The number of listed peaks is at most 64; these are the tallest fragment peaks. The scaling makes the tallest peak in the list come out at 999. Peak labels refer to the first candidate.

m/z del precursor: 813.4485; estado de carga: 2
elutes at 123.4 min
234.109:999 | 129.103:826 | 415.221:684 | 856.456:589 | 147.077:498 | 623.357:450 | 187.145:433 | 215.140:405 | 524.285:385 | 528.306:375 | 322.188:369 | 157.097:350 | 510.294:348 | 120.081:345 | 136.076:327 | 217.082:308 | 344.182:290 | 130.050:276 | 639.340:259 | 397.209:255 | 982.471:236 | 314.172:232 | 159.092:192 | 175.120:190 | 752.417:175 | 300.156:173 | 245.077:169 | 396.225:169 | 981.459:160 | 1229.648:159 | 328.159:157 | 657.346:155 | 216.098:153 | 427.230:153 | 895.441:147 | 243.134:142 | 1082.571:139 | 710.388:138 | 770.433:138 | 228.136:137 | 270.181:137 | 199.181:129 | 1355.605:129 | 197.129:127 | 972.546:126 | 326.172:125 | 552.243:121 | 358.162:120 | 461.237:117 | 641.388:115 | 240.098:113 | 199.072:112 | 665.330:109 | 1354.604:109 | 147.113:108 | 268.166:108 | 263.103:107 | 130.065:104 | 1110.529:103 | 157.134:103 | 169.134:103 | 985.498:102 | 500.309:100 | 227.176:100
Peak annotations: 147.077 y1 +Q | 234.109 y2 +S | 461.237 y4 +QV | 856.456 y8 | 985.498 y9 +E | 215.140 b2 +TI | 344.182 b3 +E | 415.221 b4 +A | 528.306 b5 +I | 641.388 b6 +L | 770.433 b7 +E | 130.050 y1-NH3 | 216.098 y2-H2O | 217.082 y2-NH3 | 197.129 b2-H2O | 326.172 b3-H2O | 397.209 b4-H2O | 510.294 b5-H2O | 752.417 b7-H2O | 187.145 a2 | 500.309 a5 | 199.181 int(IL-CO) | 227.176 int(IL) | 228.136 int(QV) | 243.134 int(IE) | 268.166 int(PVA) | 314.172 int(IEA) | 396.225 int(PVAQ) | 427.230 int(VAQQ) | 524.285 int(PVAQQ) | 623.357 int(PVAQQV)
Top hit: TIEAILEPVAQQVSQ
Match confidence: 0.99
PTMs: none; Precursor error: +9.4 ppm; Organism: Nematostella vectensis; Observed mass: 1624.882 Da

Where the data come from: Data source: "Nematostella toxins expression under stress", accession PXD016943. This sample is of Nematostella vectensis origin. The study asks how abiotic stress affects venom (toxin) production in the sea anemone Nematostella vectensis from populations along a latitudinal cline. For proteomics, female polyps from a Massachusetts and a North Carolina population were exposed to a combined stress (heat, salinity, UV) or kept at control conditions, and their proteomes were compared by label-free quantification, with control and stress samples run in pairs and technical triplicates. Conditions of this sample: material: whole polyps (3 females pooled); strain: North Carolina population; treatment: control (20 °C, normal conditions). The sample was digested using trypsin. Run on Q Exactive, fragmented with HCD.